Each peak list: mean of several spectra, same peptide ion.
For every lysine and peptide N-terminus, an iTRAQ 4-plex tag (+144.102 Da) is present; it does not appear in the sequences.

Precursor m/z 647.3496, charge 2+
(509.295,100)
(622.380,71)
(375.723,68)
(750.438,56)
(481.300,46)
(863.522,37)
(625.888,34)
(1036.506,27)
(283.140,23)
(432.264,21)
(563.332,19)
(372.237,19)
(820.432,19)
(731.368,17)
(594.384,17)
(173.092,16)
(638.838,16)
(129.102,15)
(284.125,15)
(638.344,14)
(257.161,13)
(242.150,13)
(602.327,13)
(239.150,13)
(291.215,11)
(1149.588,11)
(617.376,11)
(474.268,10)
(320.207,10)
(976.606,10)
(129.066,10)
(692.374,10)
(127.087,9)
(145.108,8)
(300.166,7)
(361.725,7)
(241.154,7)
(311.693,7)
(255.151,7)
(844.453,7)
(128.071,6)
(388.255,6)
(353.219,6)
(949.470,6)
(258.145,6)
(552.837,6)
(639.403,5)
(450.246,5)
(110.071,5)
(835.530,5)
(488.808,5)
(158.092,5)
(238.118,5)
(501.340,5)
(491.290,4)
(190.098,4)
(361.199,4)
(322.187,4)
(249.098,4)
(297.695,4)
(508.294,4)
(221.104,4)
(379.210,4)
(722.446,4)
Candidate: LSEQELQFR (almost certain)
Residues the ladder does not order: F8-R9
Annotation:
(509.295,100) ?
(622.380,71) ?
(375.723,68) ?
(750.438,56) ?
(481.300,46) ?
(863.522,37) ?
(625.888,34) ?
(1036.506,27) y8
(283.140,23) ?
(432.264,21) ?
(563.332,19) y4
(372.237,19) ?
(820.432,19) y6
(731.368,17) b5
(594.384,17) ?
(173.092,16) ?
(638.838,16) p-NH3^2
(129.102,15) ?
(284.125,15) ?
(638.344,14) p-H2O^2
(257.161,13) ?
(242.150,13) ?
(602.327,13) b4
(239.150,13) ?
(291.215,11) ?
(1149.588,11) ?
(617.376,11) ?
(474.268,10) b3
(320.207,10) ?
(976.606,10) ?
(129.066,10) ?
(692.374,10) y5
(127.087,9) ?
(145.108,8) intact tag
(300.166,7) ?
(361.725,7) ?
(241.154,7) ?
(311.693,7) ?
(255.151,7) ?
(844.453,7) b6
(128.071,6) ?
(388.255,6) ?
(353.219,6) ?
(949.470,6) y7
(258.145,6) ?
(552.837,6) ?
(639.403,5) ?
(450.246,5) y3
(110.071,5) ?
(835.530,5) ?
(488.808,5) ?
(158.092,5) y1-NH3
(238.118,5) ?
(501.340,5) ?
(491.290,4) ?
(190.098,4) ?
(361.199,4) ?
(322.187,4) y2
(249.098,4) ?
(297.695,4) ?
(508.294,4) ?
(221.104,4) ?
(379.210,4) ?
(722.446,4) ?

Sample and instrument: The sample under study is from Plasmodium falciparum. MS2 fragmentation method: HCD.